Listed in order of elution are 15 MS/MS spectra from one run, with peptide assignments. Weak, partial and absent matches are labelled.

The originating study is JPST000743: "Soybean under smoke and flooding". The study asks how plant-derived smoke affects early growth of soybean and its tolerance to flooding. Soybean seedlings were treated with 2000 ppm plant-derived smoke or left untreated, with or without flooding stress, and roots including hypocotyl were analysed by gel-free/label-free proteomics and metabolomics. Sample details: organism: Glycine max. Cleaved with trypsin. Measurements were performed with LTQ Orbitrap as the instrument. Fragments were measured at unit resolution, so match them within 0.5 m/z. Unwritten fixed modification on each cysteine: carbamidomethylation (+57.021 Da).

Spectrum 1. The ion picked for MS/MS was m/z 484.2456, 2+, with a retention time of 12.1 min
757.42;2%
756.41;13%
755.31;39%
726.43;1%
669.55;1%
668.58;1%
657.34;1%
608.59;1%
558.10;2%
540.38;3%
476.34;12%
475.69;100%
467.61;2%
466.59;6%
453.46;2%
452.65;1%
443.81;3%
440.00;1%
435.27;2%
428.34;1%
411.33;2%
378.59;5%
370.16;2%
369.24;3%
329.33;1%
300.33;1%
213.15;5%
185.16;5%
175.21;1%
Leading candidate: VLSQSYDR 99%
PTMs: none | Elemental formula: C41H66N12O15 | Calculated mass: 966.4771 Da | Share of listed intensity explained: 78% | Residues whose order the peaks leave open: V1-L2, S3-Q4, S5-R8
Fragment matches:
185.16 → a2
213.15 → b2
369.24 → y6-H2O^2
378.59 → y6^2
475.69 → precursor-H2O^2
540.38 → y4
755.31 → y6
756.41 → y6 iso1

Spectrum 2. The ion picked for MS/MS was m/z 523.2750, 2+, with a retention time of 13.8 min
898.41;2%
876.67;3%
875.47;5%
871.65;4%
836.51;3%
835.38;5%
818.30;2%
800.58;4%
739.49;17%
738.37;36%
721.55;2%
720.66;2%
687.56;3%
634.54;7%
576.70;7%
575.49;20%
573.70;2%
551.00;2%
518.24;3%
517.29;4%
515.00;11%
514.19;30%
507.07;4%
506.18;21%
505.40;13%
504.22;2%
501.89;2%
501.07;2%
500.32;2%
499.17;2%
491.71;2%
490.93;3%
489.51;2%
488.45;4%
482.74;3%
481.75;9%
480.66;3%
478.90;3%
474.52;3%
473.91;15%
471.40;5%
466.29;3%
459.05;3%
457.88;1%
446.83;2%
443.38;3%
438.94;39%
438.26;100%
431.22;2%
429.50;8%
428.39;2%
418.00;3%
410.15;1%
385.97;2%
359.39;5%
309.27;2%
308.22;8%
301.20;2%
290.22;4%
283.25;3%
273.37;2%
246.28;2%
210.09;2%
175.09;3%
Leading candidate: VAHYSELAR 99%
PTMs: none | Elemental formula: C46H72N14O14 | Calculated mass: 1044.5352 Da | Share of listed intensity explained: 55% | Residues whose order the peaks leave open: none
Fragment matches:
246.28 → y2
290.22 → b3-H2O
308.22 → b3
359.39 → y3
438.26 → y7^2
443.38 → a4
473.91 → y8^2
488.45 → y4
489.51 → y4 iso1
514.19 → precursor-H2O^2
575.49 → y5
687.56 → b6
721.55 → y6-NH3
738.37 → y6
739.49 → y6 iso1
800.58 → b7
871.65 → b8

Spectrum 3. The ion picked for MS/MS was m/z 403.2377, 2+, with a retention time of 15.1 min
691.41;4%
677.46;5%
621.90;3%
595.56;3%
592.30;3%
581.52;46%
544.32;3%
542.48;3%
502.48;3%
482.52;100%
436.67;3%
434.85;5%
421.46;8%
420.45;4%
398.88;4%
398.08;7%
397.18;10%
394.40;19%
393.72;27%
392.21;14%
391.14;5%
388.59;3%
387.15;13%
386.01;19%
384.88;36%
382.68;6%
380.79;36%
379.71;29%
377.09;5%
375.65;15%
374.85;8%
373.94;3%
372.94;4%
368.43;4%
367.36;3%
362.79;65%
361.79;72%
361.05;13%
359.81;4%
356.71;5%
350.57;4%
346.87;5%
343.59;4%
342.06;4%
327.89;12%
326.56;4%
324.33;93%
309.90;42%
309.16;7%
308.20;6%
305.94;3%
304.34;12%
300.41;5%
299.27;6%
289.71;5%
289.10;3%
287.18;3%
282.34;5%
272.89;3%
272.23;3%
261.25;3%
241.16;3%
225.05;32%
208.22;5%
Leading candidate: SHVPLPR 95%
PTMs: none | Elemental formula: C36H60N12O9 | Calculated mass: 804.4606 Da | Share of listed intensity explained: 34% | Residues whose order the peaks leave open: S1-H2, P6-R7
Fragment matches:
225.05 → b2
272.23 → y2
324.33 → b3
394.40 → precursor-H2O^2
421.46 → b4
482.52 → y4
581.52 → y5

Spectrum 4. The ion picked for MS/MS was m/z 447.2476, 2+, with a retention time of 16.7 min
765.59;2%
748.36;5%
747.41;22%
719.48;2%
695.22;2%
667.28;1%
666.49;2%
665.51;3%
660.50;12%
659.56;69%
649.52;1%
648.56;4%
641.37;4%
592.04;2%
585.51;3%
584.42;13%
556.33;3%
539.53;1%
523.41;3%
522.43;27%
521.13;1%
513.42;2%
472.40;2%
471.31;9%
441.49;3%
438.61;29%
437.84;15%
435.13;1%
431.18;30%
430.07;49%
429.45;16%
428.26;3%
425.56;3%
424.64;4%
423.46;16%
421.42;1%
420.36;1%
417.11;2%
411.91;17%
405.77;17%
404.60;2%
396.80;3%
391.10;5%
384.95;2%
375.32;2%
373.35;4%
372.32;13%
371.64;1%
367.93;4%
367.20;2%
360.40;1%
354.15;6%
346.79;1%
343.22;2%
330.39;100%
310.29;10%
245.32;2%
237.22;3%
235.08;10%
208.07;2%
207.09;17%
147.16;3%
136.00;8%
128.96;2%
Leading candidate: AYHVLYK 99%
PTMs: none | Elemental formula: C44H64N10O10 | Calculated mass: 892.4807 Da | Share of listed intensity explained: 66% | Residues whose order the peaks leave open: none
Fragment matches:
136.00 → immonium Y
147.16 → y1
207.09 → a2
235.08 → b2
310.29 → y2
330.39 → y5^2
354.15 → b3-H2O
372.32 → b3
373.35 → b3 iso1
411.91 → y6^2
423.46 → y3
424.64 → y3 iso1
438.61 → precursor-H2O^2
471.31 → b4
472.40 → b4 iso1
522.43 → y4
523.41 → y4 iso1
584.42 → b5
585.51 → b5 iso1
659.56 → y5
660.50 → y5 iso1
719.48 → a6
747.41 → b6
748.36 → b6 iso1

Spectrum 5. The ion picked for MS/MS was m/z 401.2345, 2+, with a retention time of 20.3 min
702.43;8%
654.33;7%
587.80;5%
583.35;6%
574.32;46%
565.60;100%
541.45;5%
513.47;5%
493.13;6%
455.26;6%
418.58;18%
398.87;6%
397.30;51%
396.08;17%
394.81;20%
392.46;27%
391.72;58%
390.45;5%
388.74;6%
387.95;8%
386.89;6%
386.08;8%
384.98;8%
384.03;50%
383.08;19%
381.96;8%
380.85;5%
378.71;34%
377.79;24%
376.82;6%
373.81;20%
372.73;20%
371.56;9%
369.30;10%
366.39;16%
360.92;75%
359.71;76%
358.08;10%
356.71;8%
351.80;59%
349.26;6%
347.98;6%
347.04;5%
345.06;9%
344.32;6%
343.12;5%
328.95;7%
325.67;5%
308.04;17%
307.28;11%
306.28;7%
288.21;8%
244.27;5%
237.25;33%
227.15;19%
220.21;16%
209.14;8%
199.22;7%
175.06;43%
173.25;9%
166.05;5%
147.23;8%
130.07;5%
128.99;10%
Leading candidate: VHFALSK 85%
PTMs: none | Elemental formula: C38H60N10O9 | Calculated mass: 800.4545 Da | Share of listed intensity explained: 25% | Residues whose order the peaks leave open: L5-S6
Fragment matches:
147.23 → y1
209.14 → a2
237.25 → b2
351.80 → y6^2
366.39 → b3-H2O
392.46 → precursor-H2O^2
418.58 → y4
455.26 → b4
565.60 → y5
702.43 → y6

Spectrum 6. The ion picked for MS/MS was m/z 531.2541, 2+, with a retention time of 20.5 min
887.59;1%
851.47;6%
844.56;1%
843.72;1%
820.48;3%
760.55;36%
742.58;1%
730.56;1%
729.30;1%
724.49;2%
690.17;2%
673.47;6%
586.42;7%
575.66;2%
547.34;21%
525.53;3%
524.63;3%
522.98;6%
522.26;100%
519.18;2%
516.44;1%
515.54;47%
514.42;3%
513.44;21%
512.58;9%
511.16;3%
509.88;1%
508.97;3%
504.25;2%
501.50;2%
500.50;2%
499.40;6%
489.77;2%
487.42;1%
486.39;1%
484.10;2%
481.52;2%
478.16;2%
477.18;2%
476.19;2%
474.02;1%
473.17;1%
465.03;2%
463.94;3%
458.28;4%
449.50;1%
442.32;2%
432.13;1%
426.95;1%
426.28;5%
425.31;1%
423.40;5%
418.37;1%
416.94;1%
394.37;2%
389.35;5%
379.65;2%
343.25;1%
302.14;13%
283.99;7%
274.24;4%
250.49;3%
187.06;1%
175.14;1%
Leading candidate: DWSSAPGSVR 99%
PTMs: none | Elemental formula: C45H68N14O16 | Calculated mass: 1060.4938 Da | Share of listed intensity explained: 60% | Residues whose order the peaks leave open: D1-W2, P6-R10
Fragment matches:
302.14 → b2
389.35 → b3
458.28 → b4-H2O
476.19 → b4
515.54 → y5
516.44 → y5 iso1
522.26 → precursor-H2O^2
547.34 → b5
586.42 → y6
760.55 → y8

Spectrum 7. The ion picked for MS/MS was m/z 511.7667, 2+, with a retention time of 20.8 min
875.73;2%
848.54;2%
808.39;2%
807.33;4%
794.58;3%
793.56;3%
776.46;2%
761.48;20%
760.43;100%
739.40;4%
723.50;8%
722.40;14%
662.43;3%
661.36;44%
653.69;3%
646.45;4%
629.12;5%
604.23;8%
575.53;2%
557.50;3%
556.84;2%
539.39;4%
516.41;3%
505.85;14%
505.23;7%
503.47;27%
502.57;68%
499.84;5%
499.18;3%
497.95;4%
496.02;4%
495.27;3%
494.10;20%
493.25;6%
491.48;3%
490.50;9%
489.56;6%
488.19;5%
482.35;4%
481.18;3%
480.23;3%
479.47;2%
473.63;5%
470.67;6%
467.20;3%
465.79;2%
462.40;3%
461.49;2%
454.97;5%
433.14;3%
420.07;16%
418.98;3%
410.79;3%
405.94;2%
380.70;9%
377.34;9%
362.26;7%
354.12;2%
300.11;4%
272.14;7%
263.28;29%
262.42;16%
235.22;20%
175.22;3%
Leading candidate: VYVGNLDSR 99%
PTMs: none | Elemental formula: C44H71N13O15 | Calculated mass: 1021.5193 Da | Share of listed intensity explained: 56% | Residues whose order the peaks leave open: V1-Y2
Fragment matches:
175.22 → y1
235.22 → a2
262.42 → y2
263.28 → b2
362.26 → b3
377.34 → y3
380.70 → y7^2
490.50 → y4
491.48 → y4 iso1
502.57 → precursor-H2O^2
516.41 → b5-NH3
604.23 → y5
646.45 → b6
661.36 → y6
662.43 → y6 iso1
760.43 → y7
848.54 → b8

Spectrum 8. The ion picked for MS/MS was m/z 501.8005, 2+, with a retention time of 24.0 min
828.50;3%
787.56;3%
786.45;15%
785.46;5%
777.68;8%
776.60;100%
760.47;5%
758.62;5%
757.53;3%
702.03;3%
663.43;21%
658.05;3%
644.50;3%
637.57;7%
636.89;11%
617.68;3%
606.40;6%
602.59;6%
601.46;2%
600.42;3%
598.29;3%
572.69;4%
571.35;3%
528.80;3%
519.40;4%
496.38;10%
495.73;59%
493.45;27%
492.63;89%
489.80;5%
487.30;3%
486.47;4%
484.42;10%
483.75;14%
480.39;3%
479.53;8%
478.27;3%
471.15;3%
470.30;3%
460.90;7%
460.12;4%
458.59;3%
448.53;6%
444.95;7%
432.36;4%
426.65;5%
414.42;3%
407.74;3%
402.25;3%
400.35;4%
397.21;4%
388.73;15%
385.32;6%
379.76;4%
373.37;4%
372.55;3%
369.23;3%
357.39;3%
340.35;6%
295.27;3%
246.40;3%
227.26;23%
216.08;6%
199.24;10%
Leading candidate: IILGSSSVAR 50% or LILGSSSVAR 50%
Fragment matches (top candidate):
199.24 → a2
227.26 → b2
340.35 → b3
388.73 → y8^2
432.36 → y4
484.42 → b5
492.63 → precursor-H2O^2
519.40 → y5
571.35 → b6
606.40 → y6
663.43 → y7
757.53 → b8
776.60 → y8
777.68 → y8 iso1
828.50 → b9

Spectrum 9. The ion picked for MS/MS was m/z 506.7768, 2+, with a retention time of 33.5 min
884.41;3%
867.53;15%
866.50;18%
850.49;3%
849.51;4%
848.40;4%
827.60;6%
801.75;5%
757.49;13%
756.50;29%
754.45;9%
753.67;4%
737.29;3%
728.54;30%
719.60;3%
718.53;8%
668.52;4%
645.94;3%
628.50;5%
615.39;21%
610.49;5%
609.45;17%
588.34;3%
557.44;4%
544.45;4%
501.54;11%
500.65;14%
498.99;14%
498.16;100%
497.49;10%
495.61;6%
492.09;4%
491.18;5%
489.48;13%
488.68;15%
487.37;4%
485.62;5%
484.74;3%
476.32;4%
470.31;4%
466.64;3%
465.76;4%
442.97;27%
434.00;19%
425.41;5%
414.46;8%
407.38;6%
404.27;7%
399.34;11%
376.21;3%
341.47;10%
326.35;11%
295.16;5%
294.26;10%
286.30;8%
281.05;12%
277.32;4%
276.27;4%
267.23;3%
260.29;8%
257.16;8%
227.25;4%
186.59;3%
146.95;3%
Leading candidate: AGQFTTFIK 99%
PTMs: none | Elemental formula: C48H73N11O13 | Calculated mass: 1011.5389 Da | Share of listed intensity explained: 41% | Residues whose order the peaks leave open: A1-G2
Fragment matches:
257.16 → b3
260.29 → y2
376.21 → a4
404.27 → b4
407.38 → y3
442.97 → y7^2
487.37 → b5-H2O
498.16 → precursor-H2O^2
588.34 → b6-H2O
609.45 → y5
610.49 → y5 iso1
756.50 → y6
757.49 → y6 iso1
848.40 → b8-H2O
849.51 → b8-NH3
866.50 → b8

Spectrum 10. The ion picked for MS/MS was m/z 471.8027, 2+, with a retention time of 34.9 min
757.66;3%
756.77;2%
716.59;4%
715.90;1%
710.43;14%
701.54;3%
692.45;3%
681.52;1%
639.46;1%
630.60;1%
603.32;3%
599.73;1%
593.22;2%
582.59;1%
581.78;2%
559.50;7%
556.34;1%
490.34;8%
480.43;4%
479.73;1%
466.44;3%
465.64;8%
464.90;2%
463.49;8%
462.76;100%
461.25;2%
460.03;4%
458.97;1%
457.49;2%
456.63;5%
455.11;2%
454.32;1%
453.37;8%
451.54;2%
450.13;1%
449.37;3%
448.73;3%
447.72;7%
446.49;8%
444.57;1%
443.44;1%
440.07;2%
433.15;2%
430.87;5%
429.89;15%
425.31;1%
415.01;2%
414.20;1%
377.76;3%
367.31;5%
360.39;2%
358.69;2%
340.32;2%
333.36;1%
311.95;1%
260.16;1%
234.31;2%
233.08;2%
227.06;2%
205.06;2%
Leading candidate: LLILEVSR 85%
PTMs: none | Elemental formula: C43H79N11O12 | Calculated mass: 941.5910 Da | Share of listed intensity explained: 44% | Residues whose order the peaks leave open: E5-R8
Fragment matches:
340.32 → b3
453.37 → b4
454.32 → b4 iso1
462.76 → precursor-H2O^2
490.34 → y4
603.32 → y5
716.59 → y6

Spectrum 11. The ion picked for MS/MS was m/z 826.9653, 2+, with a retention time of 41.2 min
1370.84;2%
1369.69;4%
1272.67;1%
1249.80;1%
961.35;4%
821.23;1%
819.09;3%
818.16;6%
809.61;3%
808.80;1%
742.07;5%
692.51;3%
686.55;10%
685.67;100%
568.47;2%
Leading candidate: GLLPPTITSQQLQEK 90%
PTMs: none | Elemental formula: C73H125N19O24 | Calculated mass: 1651.9145 Da | Share of listed intensity explained: 86% | Residues whose order the peaks leave open: G1-L2, P5-I7, T8-L12, Q13-K15
Fragment matches:
685.67 → y12^2
692.51 → b7
742.07 → y13^2
818.16 → precursor-H2O^2
961.35 → y8
1249.80 → b12
1272.67 → y11
1369.69 → y12
1370.84 → y12 iso1

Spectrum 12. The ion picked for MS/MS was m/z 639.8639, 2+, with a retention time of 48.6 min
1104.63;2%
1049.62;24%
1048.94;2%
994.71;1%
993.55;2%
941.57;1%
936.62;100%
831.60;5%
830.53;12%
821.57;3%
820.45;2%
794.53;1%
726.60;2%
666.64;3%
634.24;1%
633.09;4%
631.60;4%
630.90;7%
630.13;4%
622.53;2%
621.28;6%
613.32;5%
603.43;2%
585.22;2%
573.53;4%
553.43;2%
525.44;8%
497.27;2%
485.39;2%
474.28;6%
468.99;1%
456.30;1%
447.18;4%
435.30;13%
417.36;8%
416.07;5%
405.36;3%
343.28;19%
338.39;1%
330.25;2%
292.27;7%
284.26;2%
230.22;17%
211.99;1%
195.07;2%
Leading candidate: TQIPIIQFYR 99%
PTMs: none | Elemental formula: C61H95N15O15 | Calculated mass: 1277.7132 Da | Share of listed intensity explained: 62% | Residues whose order the peaks leave open: T1-Q2, P4-I5, F8-Y9
Fragment matches:
230.22 → b2
343.28 → b3
525.44 → y8^2 or a5
553.43 → b5
613.32 → y4
630.90 → precursor-H2O^2
666.64 → b6
726.60 → y5
794.53 → b7
821.57 → y6-H2O
936.62 → y7
1049.62 → y8
1104.63 → b9

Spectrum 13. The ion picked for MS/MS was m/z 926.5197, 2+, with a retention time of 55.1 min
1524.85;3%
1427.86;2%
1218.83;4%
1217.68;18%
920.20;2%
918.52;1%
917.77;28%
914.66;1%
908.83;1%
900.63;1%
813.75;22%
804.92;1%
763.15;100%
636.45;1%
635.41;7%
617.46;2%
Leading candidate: LLTPPIPENYLGNALAR 90%
PTMs: none | Elemental formula: C85H138N22O24 | Calculated mass: 1851.0254 Da | Share of listed intensity explained: 95% | Residues whose order the peaks leave open: P4-I6, P7-R17
Fragment matches:
617.46 → b6-H2O
635.41 → b6
636.45 → b6 iso1
763.15 → y14^2
813.75 → y15^2
917.77 → precursor-H2O^2
1217.68 → y11
1218.83 → y11 iso1
1524.85 → y14

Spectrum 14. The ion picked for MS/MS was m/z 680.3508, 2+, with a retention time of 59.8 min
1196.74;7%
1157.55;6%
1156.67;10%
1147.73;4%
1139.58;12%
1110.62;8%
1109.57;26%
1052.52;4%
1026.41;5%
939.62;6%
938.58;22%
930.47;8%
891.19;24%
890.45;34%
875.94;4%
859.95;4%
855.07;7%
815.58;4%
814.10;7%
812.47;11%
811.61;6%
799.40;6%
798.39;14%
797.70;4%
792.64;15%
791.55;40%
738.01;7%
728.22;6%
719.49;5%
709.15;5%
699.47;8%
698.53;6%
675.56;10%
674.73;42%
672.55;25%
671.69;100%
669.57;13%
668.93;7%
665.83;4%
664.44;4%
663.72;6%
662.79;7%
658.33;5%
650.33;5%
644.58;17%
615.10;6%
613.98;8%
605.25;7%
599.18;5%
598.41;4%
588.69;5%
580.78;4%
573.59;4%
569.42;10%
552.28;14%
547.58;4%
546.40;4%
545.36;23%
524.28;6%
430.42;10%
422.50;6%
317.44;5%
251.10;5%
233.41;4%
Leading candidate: YSGNFFVDLLGK 99%
PTMs: none | Elemental formula: C65H94N14O18 | Calculated mass: 1358.6871 Da | Share of listed intensity explained: 52% | Residues whose order the peaks leave open: G3-N4, G11-K12
Fragment matches:
251.10 → b2
317.44 → y3
430.42 → y4
545.36 → y5
546.40 → y5 iso1
552.28 → b5-NH3
569.42 → b5
644.58 → y6
671.69 → precursor-H2O^2
791.55 → y7
792.64 → y7 iso1
798.39 → b7-NH3
799.40 → b7-NH3 iso1
815.58 → b7
930.47 → b8
938.58 → y8
939.62 → y8 iso1
1109.57 → y10
1110.62 → y10 iso1
1139.58 → b10-NH3
1156.67 → b10
1157.55 → b10 iso1
1196.74 → y11

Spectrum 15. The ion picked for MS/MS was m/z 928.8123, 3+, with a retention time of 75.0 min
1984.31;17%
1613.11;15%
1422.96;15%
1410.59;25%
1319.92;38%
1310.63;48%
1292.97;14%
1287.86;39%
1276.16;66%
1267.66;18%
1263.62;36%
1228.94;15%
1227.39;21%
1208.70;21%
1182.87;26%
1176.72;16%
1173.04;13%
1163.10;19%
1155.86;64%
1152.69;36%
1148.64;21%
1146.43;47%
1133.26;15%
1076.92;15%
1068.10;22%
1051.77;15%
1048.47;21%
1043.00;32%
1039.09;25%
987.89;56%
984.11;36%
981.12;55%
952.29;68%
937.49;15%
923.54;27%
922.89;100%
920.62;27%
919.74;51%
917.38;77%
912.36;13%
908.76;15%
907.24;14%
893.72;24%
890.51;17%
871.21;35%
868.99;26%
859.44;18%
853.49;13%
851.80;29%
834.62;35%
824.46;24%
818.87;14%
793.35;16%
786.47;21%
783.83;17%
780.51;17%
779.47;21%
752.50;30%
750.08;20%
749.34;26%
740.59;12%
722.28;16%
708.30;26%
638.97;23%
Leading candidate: SATSFPQVILTAASFDPNLWYQISK 90%
PTMs: none | Elemental formula: C130H194N30O38 | Calculated mass: 2783.4170 Da | Share of listed intensity explained: 41% | Residues whose order the peaks leave open: S1-F5, P6-V8, T11-A13, W20-Y21, Q22-I23
Fragment matches:
740.59 → y12-H2O^2
749.34 → y12^2
752.50 → b15-H2O^2
818.87 → b16^2
824.46 → y6
871.21 → y15^2
922.89 → precursor-H2O^3
937.49 → y7
981.12 → b19^2
984.11 → y17^2
1051.77 → y8
1146.43 → y20^2
1148.64 → y9
1155.86 → b21^2
1263.62 → y10
1276.16 → b23^2
1287.86 → b13
1310.63 → b24-H2O^2
1319.92 → b24^2
1410.59 → y11